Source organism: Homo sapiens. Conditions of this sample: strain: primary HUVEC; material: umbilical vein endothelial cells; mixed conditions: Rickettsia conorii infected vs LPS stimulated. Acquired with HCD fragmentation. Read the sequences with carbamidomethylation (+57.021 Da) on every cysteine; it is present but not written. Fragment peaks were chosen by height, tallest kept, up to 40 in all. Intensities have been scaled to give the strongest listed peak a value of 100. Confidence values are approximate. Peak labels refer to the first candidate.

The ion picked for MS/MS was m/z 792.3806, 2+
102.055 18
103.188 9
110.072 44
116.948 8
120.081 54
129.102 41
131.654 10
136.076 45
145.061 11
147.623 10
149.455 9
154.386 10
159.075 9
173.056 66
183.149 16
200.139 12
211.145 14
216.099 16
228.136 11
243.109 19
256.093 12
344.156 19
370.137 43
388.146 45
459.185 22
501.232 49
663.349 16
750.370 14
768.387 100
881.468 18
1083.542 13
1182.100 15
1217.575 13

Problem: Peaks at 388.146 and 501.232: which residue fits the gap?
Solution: The peaks are 113.086 apart, matching leucine or isoleucine (L/I) with residue mass 113.084.

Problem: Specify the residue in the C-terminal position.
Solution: Residue: serine (S).

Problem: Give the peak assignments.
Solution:
immonium E	102.055
immonium H	110.072
a1+	145.061
b1+	173.056
internal-LP-CO	183.149
internal-NL-CO	200.139
internal-LP	211.145
internal-TN	216.099
internal-NL	228.136
y2+	243.109
b2-H2O+	256.093
y3+	344.156
b3-H2O+	370.137
b3+	388.146
y4+	459.185
b4+	501.232
internal-PLVDTH	663.349
y7-H2O+	750.370
y7+	768.387
y8+	881.468
y10+	1083.542

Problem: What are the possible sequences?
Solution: [+43.0058]-ETNLDSLPLVDTHS
Reliability: 0.99